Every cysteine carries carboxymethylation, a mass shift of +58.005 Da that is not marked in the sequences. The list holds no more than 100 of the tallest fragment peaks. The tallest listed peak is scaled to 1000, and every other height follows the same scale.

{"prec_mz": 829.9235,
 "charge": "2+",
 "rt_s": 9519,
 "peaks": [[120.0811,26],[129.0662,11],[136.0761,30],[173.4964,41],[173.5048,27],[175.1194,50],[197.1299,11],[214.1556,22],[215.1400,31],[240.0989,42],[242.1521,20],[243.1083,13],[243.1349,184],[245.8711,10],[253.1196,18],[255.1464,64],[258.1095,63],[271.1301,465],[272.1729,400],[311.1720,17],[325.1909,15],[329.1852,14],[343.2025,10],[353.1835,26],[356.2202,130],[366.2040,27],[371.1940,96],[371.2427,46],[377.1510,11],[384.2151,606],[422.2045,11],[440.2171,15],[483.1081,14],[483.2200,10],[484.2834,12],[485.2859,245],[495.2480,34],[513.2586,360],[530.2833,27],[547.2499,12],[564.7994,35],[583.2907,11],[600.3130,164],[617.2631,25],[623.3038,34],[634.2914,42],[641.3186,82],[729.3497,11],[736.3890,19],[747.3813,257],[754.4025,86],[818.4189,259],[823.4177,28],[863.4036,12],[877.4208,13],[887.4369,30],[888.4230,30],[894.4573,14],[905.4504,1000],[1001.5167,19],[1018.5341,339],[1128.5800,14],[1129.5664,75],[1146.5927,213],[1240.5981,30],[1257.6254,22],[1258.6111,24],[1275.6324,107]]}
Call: [Formyl]-ELLEQISAFDNVPR (probable)
Error: +0.8 ppm
Matched intensity: 93%
Bonds covered: 12 of 13
Protein's organism: Homo sapiens
Measured neutral mass: 1657.832 Da
Matched peaks:
175.1194	y1
272.1729	y2
371.2427	y3
485.2859	y4
600.3130	y5
747.3813	y6
818.4189	y7
905.4504	y8
1018.5341	y9
1146.5927	y10
1275.6324	y11
271.1301	b2
384.2151	b3
513.2586	b4
641.3186	b5
754.4025	b6
255.1464	y2-NH3
583.2907	y5-NH3
887.4369	y8-H2O
888.4230	y8-NH3
1001.5167	y9-NH3
1128.5800	y10-H2O
1129.5664	y10-NH3
564.7994	y10-H2O++
1257.6254	y11-H2O
1258.6111	y11-NH3
253.1196	b2-H2O
366.2040	b3-H2O
495.2480	b4-H2O
623.3038	b5-H2O
736.3890	b6-H2O
823.4177	b7-H2O
894.4573	b8-H2O
243.1349	a2
356.2202	a3
197.1299	internal-VP
214.1556	internal-QI-CO
240.0989	internal-EQ-H2O
242.1521	internal-QI
258.1095	internal-EQ
311.1720	internal-NVP
329.1852	internal-QIS
353.1835	internal-LEQ-H2O
371.1940	internal-LEQ
120.0811	Imm-F

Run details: Sample source (organism): Homo sapiens. Experimental condition: material: immortalized podocytes, streptavidin pulldown; treatment: BioID bait Rac1; genotype: nucleotide-free mutant. Digestion was done with trypsin. MS/MS acquired on Orbitrap Fusion.